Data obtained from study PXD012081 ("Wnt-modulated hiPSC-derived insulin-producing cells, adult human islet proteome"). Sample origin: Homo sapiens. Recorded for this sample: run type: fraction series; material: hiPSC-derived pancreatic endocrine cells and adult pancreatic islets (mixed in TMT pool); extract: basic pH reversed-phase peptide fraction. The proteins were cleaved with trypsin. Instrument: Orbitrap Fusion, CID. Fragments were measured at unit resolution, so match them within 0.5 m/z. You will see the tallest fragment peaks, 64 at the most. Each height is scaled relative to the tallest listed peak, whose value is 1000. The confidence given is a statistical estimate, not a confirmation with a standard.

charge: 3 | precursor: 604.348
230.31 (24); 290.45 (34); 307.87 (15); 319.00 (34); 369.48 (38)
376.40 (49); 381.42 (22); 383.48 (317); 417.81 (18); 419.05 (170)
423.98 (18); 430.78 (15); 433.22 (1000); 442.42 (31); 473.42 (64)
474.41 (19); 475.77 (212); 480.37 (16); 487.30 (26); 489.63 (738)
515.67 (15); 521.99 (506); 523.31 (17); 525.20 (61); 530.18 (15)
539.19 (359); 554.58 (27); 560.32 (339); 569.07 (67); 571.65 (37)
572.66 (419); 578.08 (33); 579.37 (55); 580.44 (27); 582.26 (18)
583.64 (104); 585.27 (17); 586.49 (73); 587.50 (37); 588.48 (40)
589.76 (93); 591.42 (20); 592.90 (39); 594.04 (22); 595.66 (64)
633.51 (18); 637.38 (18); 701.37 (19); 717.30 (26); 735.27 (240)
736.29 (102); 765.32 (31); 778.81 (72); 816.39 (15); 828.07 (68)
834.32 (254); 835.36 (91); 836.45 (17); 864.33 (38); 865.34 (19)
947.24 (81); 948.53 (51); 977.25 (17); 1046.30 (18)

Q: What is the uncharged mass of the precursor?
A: Neutral mass: 1810.022 Da; formula: (m/z − 1.00728) × 3.

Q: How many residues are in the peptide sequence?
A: Peptide length = 12 residues.

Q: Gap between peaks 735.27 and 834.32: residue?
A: The gap equals 99.05 and corresponds to valine (V), which has a residue mass of 99.07.

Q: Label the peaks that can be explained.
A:
y4: 735.27
y5: 834.32
y6: 947.24
b2: 442.42
b3: 579.37
b5: 765.32
b5^2: 383.48
b6: 864.33
b6^2: 433.22
b7^2: 489.63
b8^2: 539.19
b10^3: 521.99
b11^3: 560.32
y4-H2O: 717.30
b3 isotope: 580.44
y4 isotope: 736.29
y5 isotope: 835.36
b6 isotope: 865.34

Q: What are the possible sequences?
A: (tmt)-VLHGEVIVEK(tmt)DD (secure)